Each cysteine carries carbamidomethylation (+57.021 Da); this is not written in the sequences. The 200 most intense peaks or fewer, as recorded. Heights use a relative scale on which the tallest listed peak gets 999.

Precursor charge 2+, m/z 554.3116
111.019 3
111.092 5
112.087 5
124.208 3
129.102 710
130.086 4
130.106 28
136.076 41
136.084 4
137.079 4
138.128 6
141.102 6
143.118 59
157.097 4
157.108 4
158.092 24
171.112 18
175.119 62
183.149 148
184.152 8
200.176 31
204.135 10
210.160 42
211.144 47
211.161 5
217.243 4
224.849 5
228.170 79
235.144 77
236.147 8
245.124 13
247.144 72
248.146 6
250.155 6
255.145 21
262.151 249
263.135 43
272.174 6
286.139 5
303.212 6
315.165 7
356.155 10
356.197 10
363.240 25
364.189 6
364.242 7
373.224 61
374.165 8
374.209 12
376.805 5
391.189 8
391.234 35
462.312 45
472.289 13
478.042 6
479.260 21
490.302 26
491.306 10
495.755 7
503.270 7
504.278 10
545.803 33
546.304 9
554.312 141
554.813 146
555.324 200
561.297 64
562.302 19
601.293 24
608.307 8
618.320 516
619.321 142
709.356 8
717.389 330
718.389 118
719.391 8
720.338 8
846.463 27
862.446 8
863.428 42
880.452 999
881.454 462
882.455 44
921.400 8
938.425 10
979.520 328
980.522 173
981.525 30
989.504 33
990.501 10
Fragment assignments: y1 175.119; y2 262.151; y3 391.189; y4 504.278; y5 561.297; y6 618.320; y7 717.389; y8 880.452; y9 979.520; b2 228.170; b3 391.234; b4 490.302; y1-H2O 157.108; y1-NH3 158.092; y2-NH3 245.124; y3-NH3 374.165; y6-NH3 601.293; y8-H2O 862.446; y8-NH3 863.428; b2-H2O 210.160; b2-NH3 211.144; b3-H2O 373.224; b3-NH3 374.209; b4-H2O 472.289; a2 200.176; a3 363.240; precursor-NH3²⁺ 545.803; precursor²⁺ 554.312; VG-CO internal 129.102; GL-CO internal 143.118; VG internal 157.097; GL internal 171.112; imm(R-NH3) 112.087; imm(Y) 136.076; VG-CO internal+i 130.106; imm(Y)+i 137.079; b2-H2O+i 211.161; a3+i 364.242; b4+i 491.306; precursor-NH3²⁺+i 546.304; precursor²⁺+i 554.813; y5+i 562.302; y6+i 619.321; y7+i 718.389; y7+2i 719.391; y8+i 881.454; y8+2i 882.455; y9+i 980.522; y9+2i 981.525
Candidate: KVYVGGLESR, 99%
Modifications: none
Elemental formula: C49H82N14O15
Calculated mass: 1106.6084 Da
Cleavages seen: 9 of 9
Taxon: Homo sapiens
Stretches of unproven order: none

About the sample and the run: The sample under study is from Homo sapiens. Digestion of the proteins employed trypsin. The data were collected using HCD fragmentation.